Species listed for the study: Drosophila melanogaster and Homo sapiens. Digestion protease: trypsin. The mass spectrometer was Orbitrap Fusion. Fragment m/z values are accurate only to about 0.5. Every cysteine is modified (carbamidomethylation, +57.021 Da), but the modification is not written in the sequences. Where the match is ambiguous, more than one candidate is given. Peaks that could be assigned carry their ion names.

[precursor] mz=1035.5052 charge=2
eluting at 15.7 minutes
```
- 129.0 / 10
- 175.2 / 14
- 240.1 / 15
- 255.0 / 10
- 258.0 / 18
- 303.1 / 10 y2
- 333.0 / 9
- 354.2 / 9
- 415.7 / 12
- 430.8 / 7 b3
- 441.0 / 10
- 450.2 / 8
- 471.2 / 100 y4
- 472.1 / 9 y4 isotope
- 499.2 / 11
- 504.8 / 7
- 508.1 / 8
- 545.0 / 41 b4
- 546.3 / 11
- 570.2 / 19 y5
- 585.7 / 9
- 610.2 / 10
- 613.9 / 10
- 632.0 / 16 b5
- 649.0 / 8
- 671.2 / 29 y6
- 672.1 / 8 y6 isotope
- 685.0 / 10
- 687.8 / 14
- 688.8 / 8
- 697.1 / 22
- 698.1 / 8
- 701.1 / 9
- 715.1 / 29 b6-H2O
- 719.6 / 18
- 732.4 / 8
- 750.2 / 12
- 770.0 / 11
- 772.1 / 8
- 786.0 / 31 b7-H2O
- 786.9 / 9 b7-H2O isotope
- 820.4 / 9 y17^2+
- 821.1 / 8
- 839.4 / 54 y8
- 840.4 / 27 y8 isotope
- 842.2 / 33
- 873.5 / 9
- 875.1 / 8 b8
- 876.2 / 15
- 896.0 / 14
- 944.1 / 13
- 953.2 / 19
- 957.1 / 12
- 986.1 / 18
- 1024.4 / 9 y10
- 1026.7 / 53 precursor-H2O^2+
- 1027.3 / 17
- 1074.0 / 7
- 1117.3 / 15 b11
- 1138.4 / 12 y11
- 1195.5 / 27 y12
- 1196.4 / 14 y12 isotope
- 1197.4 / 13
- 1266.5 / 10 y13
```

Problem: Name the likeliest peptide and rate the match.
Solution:
  (+42.01)-MEQNSTAAGNANPATVPAKR: confident, 99%

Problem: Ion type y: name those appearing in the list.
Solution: y2, y4, y5, y6, y8, y10, y11, y12, y13 and y17.